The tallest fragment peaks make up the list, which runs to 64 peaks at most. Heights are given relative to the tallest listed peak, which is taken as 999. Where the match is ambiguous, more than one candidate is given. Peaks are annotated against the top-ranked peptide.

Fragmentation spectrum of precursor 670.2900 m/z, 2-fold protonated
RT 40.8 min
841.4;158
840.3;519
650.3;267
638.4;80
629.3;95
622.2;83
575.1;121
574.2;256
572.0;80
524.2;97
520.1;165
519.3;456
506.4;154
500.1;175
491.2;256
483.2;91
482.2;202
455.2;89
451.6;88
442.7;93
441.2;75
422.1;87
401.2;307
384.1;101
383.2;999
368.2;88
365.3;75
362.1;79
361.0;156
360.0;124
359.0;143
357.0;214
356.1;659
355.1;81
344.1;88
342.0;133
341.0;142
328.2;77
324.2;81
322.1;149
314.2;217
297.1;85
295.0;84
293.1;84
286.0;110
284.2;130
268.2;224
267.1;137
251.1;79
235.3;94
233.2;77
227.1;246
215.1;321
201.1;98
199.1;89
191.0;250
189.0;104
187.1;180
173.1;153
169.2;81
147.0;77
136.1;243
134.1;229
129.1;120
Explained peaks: b(4)-H2O = 383.2, y(7) = 840.3, b(2) = 215.1, b(4) = 401.2, y(2) = 191.0, Y immonium = 136.1, y(1) = 134.1, b(3) = 314.2, b(5)-H2O = 482.2, a(2) = 187.1, b(5) = 500.1, y(7) 13C = 841.4, y(2)-H2O = 173.1, y(3) = 322.1, b(4)-H2O 13C = 384.1
Putative peptide: VDVSVPEEYMGD (0.99)
Modified residues: none
Chemical formula: C57H86N12O23S
Monoisotopic mass: 1338.5649 Da
Precursor error: +0.4 ppm
Cleavages seen: 7 of 11
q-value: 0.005
Protein: Elongation factor G (fusA, B8I5N7)
Protein positions: 606-617
Taxon: Ruminiclostridium cellulolyticum
Measured neutral mass: 1338.565 Da
Peptide ends: one end was not made by the enzyme
Order taken from the database: V1-D2, P6-Y9

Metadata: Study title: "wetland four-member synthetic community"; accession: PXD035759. The sample: organism: Ruminiclostridium cellulolyticum + Desulfovibrio vulgaris + Methanospirillum hungatei + Methanosaeta concilii; strain: H10 + Hildenborough + JF-1 + GP6; material: cells (quad-culture cell pellet); medium: modified VM medium with 10 g/L cellulose. The peptides result from digestion with trypsin. Fragment spectra were generated by HCD and measured on LTQ Orbitrap Elite. Expect fragment mass errors of up to 0.5 m/z.